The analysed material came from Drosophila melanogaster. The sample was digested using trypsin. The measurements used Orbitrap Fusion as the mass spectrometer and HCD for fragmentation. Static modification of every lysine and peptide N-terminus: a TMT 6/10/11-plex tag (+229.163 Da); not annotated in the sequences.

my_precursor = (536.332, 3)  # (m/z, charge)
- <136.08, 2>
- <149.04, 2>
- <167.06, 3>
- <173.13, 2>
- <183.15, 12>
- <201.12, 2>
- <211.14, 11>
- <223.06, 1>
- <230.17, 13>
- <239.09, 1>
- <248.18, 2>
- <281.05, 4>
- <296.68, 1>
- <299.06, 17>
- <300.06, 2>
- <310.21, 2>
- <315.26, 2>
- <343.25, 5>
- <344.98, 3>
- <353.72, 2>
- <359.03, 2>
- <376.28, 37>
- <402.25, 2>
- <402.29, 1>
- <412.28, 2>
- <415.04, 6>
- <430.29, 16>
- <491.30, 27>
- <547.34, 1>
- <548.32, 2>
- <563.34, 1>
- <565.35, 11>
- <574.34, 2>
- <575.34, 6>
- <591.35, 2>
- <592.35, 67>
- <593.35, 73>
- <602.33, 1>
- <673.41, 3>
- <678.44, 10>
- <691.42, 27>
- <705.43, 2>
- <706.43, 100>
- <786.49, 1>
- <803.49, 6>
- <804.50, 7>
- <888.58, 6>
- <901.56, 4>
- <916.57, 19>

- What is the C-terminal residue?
  K, that is, lysine.

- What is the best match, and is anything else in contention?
  LSYLPLVTDK (0.99)

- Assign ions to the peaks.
  376.28: y1 | 491.30: y2 | 592.35: y3 | 296.68: y3++ | 691.42: y4 | 804.50: y5 | 901.56: y6 | 343.25: b1 | 430.29: b2 | 593.35: b3 | 706.43: b4 | 803.49: b5 | 916.57: b6 | 574.34: y3-H2O | 673.41: y4-H2O | 786.49: y5-H2O | 412.28: b2-H2O | 575.34: b3-H2O | 315.26: a1 | 402.29: a2 | 565.35: a3 | 678.44: a4 | 888.58: a6 | 173.13: int. VT-CO | 183.15: int. LP-CO | 201.12: int. VT | 211.14: int. LP | 310.21: int. PLV | 136.08: Y immonium | 230.17: tag ion

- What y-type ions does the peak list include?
  y1, y2, y3, y4, y5 and y6.